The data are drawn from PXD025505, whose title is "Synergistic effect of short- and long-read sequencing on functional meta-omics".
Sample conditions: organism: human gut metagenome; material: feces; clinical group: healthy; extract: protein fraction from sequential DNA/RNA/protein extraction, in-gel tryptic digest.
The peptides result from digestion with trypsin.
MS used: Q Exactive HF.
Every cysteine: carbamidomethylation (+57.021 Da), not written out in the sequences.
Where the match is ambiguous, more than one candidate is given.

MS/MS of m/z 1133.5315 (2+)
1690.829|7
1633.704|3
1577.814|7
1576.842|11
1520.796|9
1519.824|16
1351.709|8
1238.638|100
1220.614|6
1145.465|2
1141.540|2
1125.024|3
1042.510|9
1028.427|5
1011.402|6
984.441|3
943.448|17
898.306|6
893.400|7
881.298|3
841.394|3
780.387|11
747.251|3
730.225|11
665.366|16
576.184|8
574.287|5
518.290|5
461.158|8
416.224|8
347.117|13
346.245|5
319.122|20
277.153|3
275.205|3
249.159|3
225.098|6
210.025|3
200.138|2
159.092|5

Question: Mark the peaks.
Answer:
275.205  y2 +KK
346.245  y3 +A
518.290  y5 +GD
665.366  y6 +F
780.387  y7 +D
943.448  y8 +Y
1042.510  y9 +V
1238.638  y11 +PV
1351.709  y12 +I
1519.824  y14 +PA
1576.842  y15 +G
347.117  b2 +CW
461.158  b3 +N
576.184  b4 +D
747.251  b6 +NG
1028.427  b9 +PAI
1220.614  y11-H2O
730.225  b6-NH3
898.306  b8-NH3
1011.402  b9-NH3
319.122  a2
1125.024  prec-NH3²⁺
200.138  int(AK)
574.287  int(PVVYD)
159.092  immonium W

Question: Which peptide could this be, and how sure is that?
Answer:
- CWNDNGPAIPVVYDFGDAKK - 99%

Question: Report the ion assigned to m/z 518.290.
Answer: Ion y5 is the peak at m/z 518.290: the last 5 residues (GDAKK), charge 1+.

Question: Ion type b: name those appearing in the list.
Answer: b2, b3, b4, b6 and b9.